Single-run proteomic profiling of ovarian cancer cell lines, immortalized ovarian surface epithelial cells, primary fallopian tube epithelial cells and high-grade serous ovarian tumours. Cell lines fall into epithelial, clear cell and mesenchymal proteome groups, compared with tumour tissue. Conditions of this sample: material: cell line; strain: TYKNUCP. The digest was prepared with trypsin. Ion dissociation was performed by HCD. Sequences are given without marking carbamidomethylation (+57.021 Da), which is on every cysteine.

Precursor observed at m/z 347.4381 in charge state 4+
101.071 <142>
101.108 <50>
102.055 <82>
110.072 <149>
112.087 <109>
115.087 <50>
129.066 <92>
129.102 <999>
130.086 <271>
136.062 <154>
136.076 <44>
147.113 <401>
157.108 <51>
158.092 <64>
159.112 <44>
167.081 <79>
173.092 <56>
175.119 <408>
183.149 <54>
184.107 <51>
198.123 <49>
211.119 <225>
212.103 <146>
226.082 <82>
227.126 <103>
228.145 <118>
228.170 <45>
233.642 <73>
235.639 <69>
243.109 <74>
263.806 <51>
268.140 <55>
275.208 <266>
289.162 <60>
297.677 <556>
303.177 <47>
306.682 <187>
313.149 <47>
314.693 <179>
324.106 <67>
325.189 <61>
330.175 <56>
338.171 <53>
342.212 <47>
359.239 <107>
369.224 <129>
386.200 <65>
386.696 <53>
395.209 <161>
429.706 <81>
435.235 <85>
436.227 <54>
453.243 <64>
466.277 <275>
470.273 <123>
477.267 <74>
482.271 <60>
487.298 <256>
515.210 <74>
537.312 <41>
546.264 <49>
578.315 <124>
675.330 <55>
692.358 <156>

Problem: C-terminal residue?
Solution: K = lysine.

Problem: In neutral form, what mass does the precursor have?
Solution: From (m/z − 1.00728) × 4 we get 1385.723 Da.

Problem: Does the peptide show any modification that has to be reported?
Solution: Modifications to report: none.

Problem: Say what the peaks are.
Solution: y1 147.113, y2 275.208, y4 477.267, y5 578.315, y6 692.358, y7(2+) 395.209, y7(3+) 263.806, b2 228.170, b3 342.212, b4 470.273, b4(2+) 235.639, y1-H2O 129.102, y1-NH3 130.086, y6-NH3 675.330, y6-NH3(2+) 338.171, y7-H2O(2+) 386.200, y7-NH3(2+) 386.696, b3-NH3 325.189, b4-NH3 453.243, b4-NH3(2+) 227.126, a1 101.108, internal PNT 313.149, internal PNTSD 515.210, immonium Q 101.071

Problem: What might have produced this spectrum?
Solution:
1. KVNQQPNTSDKK (confidence 99%)

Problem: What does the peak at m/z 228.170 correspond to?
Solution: The peak at m/z 228.170 is b2: the first 2 residues (KV), charge 1+.

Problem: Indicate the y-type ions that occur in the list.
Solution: y1, y2, y4, y5, y6 and y7.

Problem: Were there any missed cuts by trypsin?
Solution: Count: 2. Location: after K1 and K11.

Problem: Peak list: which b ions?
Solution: b2, b3 and b4.